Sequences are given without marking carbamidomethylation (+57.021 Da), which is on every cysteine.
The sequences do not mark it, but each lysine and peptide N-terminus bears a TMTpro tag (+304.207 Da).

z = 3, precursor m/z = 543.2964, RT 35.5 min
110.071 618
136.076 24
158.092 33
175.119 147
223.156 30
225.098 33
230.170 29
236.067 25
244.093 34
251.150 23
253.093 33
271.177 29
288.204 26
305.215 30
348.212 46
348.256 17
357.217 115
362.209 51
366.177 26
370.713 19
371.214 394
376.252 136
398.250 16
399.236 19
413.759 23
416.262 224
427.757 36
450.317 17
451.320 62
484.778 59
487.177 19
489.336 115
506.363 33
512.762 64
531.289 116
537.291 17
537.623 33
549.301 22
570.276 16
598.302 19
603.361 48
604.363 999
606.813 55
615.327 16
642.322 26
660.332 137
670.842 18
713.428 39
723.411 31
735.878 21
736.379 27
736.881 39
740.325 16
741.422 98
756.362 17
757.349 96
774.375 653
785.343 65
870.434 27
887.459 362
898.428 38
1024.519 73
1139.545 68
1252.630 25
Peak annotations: 175.119 y1, 288.204 y2, 416.262 y3, 531.289 y4, 660.332 y5, 774.375 y6, 887.459 y7, 1024.519 y8, 512.762 y8^2, 1139.545 y9, 570.276 y9^2, 1252.630 y10, 376.252 b1, 489.336 b2, 604.363 b3, 741.422 b4, 371.214 b4^2, 427.757 b5^2, 484.778 b6^2, 549.301 b7^2, 606.813 b8^2, 670.842 b9^2, 158.092 y1-NH3, 271.177 y2-NH3, 398.250 y3-H2O, 399.236 y3-NH3, 642.322 y5-H2O, 756.362 y6-H2O, 757.349 y6-NH3, 870.434 y7-NH3, 723.411 b4-H2O, 362.209 b4-H2O^2, 598.302 b8-NH3^2, 348.256 a1, 713.428 a4, 537.291 p-H2O^3, 537.623 p-NH3^3, 223.156 int HL-CO, 225.098 int DH-CO, 244.093 int NE, 251.150 int HL, 253.093 int DH, 366.177 int IDH, 487.177 int NEDQ, 110.071 imm H, 305.215 cleaved tag
Call: AIDHLNEDQLR - 99%
Calculated monoisotopic mass: 1626.8650 Da; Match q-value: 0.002; Protein match: Troponin T, cardiac muscle (Tnnt2, P50752); Location: 233-243; Organism: Mus musculus; Measured neutral mass: 1626.867 Da; Cleavage: one end was not made by the enzyme; Residues the ladder does not order: none

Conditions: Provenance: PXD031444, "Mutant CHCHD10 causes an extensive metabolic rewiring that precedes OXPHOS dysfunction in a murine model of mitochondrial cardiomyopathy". The sample is from Mus musculus. Sample details: material: heart. The protease here was trypsin. Acquired on Orbitrap Fusion Lumos with HCD.